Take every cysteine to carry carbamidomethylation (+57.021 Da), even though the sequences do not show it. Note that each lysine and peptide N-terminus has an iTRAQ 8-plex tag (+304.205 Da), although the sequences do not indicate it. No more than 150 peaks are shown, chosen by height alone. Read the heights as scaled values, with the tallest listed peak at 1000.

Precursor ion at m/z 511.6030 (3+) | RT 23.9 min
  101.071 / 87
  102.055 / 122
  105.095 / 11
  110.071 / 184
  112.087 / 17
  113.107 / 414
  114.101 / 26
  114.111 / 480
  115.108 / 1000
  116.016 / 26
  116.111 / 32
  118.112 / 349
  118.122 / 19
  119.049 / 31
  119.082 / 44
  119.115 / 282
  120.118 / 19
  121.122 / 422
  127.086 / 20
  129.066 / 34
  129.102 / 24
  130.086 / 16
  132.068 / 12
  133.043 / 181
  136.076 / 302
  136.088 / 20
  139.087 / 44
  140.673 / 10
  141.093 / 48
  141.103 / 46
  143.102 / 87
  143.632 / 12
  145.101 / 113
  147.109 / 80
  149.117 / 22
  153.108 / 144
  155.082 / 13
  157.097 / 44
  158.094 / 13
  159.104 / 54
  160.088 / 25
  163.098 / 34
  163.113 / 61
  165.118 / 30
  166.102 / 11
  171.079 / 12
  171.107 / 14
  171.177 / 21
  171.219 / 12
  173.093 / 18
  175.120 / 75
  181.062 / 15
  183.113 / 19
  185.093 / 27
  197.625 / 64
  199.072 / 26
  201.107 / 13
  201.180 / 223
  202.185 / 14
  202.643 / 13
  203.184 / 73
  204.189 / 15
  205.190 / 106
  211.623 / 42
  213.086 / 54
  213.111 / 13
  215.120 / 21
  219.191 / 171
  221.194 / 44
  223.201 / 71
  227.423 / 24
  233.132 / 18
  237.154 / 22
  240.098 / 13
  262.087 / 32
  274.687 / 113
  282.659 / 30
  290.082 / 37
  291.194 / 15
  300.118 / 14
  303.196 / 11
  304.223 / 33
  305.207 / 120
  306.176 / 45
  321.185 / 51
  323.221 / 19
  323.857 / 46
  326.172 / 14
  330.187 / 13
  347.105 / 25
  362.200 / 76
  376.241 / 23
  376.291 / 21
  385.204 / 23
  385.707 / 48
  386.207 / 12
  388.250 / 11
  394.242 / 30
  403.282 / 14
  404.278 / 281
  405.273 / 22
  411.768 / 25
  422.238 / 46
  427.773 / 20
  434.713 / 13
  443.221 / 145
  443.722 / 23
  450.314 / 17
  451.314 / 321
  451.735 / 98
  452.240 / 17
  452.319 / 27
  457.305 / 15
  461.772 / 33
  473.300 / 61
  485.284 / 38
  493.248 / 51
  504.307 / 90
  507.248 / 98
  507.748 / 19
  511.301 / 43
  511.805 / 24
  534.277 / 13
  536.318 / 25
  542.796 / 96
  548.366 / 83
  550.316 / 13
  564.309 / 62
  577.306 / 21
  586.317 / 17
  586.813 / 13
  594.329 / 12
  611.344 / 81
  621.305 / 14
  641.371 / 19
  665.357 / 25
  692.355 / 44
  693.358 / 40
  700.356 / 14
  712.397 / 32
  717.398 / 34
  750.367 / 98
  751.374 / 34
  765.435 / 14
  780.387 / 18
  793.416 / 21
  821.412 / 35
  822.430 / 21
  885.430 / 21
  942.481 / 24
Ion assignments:
y1 451.314
y2 611.344
y2 2+ 306.176
y3 712.397
b1 404.278
b2 564.309
b4 750.367
b5 821.412
y2-NH3 594.329
y5-H2O 822.430
a1 376.291
a2 536.318
a3 665.357
a5 793.416
Imm-E 102.055
Imm-C(cam) 133.043
reporter ion 113.107
reporter ion 114.111
reporter ion 115.108
reporter ion 116.111
reporter ion 118.112
reporter ion 118.122
reporter ion 119.115
reporter ion 120.118
reporter ion 121.122
y1 M+1 452.319
b4 M+1 751.374
Shortlist: {"VCEGATCK": 0.98}
Modifications: only the fixed ones | Elemental formula: C49[13C]14H109N17[15N]2O20S2 | Calculated mass: 1531.7948 Da | Error: -5.0 ppm | Explained intensity: 46% | Bonds covered: 6 of 7 | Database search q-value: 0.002 | Stretches of unproven order: E3-G4

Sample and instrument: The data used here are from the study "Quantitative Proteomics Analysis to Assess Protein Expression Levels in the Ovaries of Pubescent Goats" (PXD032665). The sample was prepared from Capra hircus. Enzyme: trypsin. Which instrument? Q Exactive HF.